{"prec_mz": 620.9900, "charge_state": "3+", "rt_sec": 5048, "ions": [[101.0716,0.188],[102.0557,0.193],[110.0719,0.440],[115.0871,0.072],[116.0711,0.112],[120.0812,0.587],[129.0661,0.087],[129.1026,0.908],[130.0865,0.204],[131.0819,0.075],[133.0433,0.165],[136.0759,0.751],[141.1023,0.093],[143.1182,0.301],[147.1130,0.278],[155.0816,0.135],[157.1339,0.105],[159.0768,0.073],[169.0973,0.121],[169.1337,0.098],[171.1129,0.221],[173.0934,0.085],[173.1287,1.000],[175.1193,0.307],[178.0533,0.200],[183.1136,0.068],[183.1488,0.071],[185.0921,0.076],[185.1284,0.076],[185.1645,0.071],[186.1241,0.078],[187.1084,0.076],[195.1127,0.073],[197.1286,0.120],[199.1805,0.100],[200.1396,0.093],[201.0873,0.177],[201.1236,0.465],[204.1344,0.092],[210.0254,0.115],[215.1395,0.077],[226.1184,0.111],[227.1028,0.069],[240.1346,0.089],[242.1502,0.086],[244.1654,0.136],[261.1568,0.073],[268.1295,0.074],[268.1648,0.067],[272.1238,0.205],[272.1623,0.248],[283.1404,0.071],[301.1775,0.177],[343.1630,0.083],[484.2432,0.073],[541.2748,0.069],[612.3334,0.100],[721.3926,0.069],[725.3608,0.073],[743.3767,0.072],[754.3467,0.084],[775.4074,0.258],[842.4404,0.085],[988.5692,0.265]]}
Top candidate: SIAVAEAAC(+57.02)PGITDKMVK - probable, 90%
PTMs: carbamidomethylation on C9; Molecular formula: C79H137N21O26S2; Mass error: -0.2 ppm; Protein: Serine/threonine-protein kinase 26 (STK26, Q9P289); Species: Homo sapiens; Order not fixed by the main ion series: S1-I2, V4-I12, T13-V17
Interpreted peaks: 147.11 (y1), 721.39 (y6), 201.12 (b2), 272.16 (b3), 129.10 (y1-18), 130.09 (y1-17), 183.11 (b2-18), 173.13 (a2), 244.17 (a3), 242.15 (internal AVA), 268.16 (internal PGI), 272.12 (internal AEA), 343.16 (internal AEAA), 484.24 (internal PGITD), 612.33 (internal PGITDK), 102.06 (imm(E)), 133.04 (imm(C(cam)))

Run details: Source species: Homo sapiens. The proteins had been digested by trypsin. Tandem mass spectra were obtained by HCD.